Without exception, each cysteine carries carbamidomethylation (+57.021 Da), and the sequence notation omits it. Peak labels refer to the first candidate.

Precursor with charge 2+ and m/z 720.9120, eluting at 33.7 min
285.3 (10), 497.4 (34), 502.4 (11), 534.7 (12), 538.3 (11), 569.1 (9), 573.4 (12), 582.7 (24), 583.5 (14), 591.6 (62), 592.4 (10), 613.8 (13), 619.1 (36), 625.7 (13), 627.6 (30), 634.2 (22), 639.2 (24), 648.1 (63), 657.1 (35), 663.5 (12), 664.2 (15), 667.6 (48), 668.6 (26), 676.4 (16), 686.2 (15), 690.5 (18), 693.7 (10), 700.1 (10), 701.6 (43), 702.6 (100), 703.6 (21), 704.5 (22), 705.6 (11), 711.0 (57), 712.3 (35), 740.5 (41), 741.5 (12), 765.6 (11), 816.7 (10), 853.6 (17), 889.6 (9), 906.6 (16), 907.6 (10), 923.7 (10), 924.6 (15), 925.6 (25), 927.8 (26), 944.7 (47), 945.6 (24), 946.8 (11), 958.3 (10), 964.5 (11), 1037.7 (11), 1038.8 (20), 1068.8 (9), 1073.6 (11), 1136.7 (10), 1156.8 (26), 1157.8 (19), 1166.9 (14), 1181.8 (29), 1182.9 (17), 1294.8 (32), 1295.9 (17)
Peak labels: 285.3 -> b2, 497.4 -> b4, 591.6 -> b10^2, 648.1 -> b11^2 or y11-H2O^2, 657.1 -> y11^2, 701.6 -> y6, 712.3 -> p-H2O^2, 740.5 -> b6, 741.5 -> b6 M+1, 816.7 -> y7, 853.6 -> b7, 944.7 -> y8, 945.6 -> y8 M+1, 1068.8 -> b9, 1156.8 -> y10, 1157.8 -> y10 M+1, 1181.8 -> b10, 1182.9 -> b10 M+1, 1294.8 -> b11, 1295.9 -> b11 M+1
Matches: {"KRPDQDLTNLIK": 0.99}
Precursor error: -0.1 ppm; Neutral mass: 1439.809 Da; Order not shown by the fragments: P3-D4, T8-N9

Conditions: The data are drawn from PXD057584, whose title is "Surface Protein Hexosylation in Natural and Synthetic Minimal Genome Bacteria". The study covers Mycoplasmoides genitalium G37 and Mycoplasma mycoides subsp. capri str. GM12. The study tests whether the surface protein hexosylation system, which uses hexoses cleaved from exogenous oligosaccharides, is conserved in minimal-genome mycoplasmas, including the synthetic minimal bacterium JCVI-Syn3A. Membrane-enriched proteins were digested and analysed by LC-MS/MS to find hexosylated peptides and sites. Conditions of this sample: strain: JCVI-Syn3A; material: membrane-enriched cell fraction; genotype: synthetic minimal genome; medium: SP4 medium with 3 mg/mL maltose; time: stationary phase; extract: trypsin/Lys-C digest, C18 cleanup. Cleavage enzyme: trypsin. MS/MS acquired on LTQ Orbitrap Velos Pro. MS2 resolution: low (0.5 m/z tolerance).